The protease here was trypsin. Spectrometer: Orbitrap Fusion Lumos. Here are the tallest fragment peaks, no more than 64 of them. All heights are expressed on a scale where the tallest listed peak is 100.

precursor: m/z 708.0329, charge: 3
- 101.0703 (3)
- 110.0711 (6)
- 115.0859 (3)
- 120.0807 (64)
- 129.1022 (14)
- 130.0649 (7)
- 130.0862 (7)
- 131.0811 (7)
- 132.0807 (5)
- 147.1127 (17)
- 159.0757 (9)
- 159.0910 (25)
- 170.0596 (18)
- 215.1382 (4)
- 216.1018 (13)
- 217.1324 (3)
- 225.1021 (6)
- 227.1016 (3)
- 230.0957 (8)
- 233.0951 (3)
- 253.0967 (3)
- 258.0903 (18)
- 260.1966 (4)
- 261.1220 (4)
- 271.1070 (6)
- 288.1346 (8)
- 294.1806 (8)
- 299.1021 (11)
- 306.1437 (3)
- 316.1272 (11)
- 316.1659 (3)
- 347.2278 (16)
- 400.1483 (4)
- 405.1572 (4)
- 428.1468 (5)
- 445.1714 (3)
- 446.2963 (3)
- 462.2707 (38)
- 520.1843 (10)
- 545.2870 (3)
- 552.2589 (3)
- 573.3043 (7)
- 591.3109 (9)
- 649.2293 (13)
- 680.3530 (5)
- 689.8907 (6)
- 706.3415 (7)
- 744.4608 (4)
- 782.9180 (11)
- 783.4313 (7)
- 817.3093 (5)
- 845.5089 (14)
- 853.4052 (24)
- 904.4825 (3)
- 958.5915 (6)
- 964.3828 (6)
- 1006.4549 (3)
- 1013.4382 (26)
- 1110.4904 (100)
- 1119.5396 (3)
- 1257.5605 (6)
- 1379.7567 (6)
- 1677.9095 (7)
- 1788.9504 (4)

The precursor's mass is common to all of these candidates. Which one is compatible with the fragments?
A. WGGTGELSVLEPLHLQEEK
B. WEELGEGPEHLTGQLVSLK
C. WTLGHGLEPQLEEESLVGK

B, WEELGEGPEHLTGQLVSLK. Looking at matched b and y ions, we get 1 for A, 12 for B and 3 for C.

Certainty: 99%
Peak assignments: 147.1127 (y(1) +K) | 260.1966 (y(2) +L) | 347.2278 (y(3) +S) | 446.2963 (y(4) +V) | 744.4608 (y(7) +GQL) | 845.5089 (y(8) +T) | 958.5915 (y(9) +L) | 689.8907 (y(13) 2+) | 782.9180 (y(15) 2+ +GE) | 1677.9095 (y(16) +L) | 316.1272 (b(2) +WE) | 445.1714 (b(3) +E) | 129.1022 (y(1)-H2O) | 130.0862 (y(1)-NH3) | 215.1382 (y(4)-NH3 2+) | 1788.9504 (y(17)-H2O) | 288.1346 (a(2)) | 101.0703 (Imm-Q) | 110.0711 (Imm-H) | 159.0910 (Imm-W)